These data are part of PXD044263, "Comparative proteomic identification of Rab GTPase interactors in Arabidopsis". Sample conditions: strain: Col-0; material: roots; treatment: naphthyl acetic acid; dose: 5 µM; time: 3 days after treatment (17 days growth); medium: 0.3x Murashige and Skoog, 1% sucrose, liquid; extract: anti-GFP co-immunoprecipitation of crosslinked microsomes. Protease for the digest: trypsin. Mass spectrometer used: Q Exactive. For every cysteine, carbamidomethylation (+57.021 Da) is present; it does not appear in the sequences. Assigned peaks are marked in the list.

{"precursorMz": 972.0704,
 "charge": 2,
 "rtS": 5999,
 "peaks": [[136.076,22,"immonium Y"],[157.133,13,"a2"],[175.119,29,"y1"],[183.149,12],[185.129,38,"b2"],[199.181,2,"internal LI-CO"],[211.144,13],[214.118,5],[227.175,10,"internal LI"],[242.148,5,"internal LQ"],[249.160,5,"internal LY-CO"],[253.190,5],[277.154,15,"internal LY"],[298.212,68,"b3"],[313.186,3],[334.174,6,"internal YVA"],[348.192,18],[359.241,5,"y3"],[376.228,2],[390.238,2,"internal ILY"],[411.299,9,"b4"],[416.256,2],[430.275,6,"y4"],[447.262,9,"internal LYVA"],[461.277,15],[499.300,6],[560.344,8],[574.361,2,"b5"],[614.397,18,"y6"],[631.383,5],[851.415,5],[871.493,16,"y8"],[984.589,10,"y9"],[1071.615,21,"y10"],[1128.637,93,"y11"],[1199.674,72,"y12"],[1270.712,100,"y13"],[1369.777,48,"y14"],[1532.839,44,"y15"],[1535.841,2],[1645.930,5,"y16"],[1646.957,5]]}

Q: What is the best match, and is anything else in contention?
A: ALILYVAAGSLQEALAALR
Certainty: 0.99